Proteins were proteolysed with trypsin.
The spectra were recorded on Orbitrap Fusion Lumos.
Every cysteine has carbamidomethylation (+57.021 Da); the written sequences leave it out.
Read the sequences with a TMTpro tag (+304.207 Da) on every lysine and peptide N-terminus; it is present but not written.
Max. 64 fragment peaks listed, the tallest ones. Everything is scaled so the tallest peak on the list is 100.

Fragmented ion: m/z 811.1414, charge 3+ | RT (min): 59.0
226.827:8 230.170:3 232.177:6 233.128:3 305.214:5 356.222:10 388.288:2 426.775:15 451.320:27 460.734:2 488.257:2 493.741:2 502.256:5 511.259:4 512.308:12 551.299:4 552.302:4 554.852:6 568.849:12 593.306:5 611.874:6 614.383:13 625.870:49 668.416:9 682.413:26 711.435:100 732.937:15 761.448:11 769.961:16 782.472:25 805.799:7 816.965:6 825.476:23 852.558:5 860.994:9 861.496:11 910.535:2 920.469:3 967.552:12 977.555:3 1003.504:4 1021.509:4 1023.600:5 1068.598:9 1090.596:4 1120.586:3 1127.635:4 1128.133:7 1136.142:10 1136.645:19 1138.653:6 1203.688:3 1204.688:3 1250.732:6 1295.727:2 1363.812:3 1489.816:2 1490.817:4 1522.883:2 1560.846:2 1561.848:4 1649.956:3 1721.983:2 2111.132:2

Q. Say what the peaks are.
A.
711.435,y3
625.870,b6(2+)
451.320,y1
682.413,b7(2+)
782.472,y4
825.476,b10(2+)
426.775,b2(2+)
732.937,b8(2+)
614.383,y2
512.308,b4(2+)
568.849,b5(2+)
967.552,y6
861.496,b11(2+) iso1
761.448,b9(2+)
356.222,y3(2+)
860.994,b11(2+)
1068.598,y7
816.965,b10-NH3(2+)
1250.732,b6
1023.600,b4
305.214,intact tag
1363.812,b7
1649.956,b10
1295.727,y9
910.535,y5

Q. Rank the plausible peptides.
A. KDGNLNLTGQAPYK
ID confidence: 99%

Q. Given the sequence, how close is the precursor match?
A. The theoretical value, m/z 811.1424, yields a relative error of -1.2 ppm.

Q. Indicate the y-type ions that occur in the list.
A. y1, y2, y3, y4, y5, y6, y7 and y9.

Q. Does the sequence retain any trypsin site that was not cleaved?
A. Yes, 1: after K1.

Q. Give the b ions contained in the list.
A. b2, b4, b5, b6, b7, b8, b9, b10 and b11.